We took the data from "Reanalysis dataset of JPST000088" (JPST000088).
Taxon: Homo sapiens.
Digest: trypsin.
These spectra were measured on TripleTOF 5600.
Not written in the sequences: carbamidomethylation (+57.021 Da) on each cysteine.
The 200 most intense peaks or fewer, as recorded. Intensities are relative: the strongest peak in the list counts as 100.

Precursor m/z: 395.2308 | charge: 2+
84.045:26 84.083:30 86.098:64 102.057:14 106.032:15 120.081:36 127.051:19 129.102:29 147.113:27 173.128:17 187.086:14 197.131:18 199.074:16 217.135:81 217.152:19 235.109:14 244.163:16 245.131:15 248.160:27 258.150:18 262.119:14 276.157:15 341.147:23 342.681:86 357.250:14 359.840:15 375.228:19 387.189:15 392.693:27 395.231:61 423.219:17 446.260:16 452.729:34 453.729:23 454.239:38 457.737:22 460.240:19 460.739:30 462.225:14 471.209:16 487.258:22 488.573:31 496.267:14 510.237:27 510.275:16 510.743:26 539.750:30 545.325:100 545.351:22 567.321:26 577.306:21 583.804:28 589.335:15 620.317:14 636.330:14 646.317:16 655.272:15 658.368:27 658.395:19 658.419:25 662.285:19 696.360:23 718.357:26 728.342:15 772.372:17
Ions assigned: 147.11 -> y1 +K | 276.16 -> y2 +E | 375.23 -> y3 +V | 446.26 -> y4 +A | 545.33 -> y5 +V | 658.42 -> y6 +I | 245.13 -> b2 +MI | 129.10 -> y1-H2O | 258.15 -> y2-H2O | 217.14 -> a2 | 395.23 -> p++ | 84.05 -> imm E-H2O | 86.10 -> imm L/I | 102.06 -> imm E
Best hit: MIVAVEK
Confidence: 99%
Mods: none
Molecular formula: C35H64N8O10S
Precursor error: +0.6 ppm
Source protein: Transforming growth factor beta receptor type 3 (TGFBR3, Q03167)
Taxon: Homo sapiens
Observed mass: 788.447 Da
Stretches of unproven order: none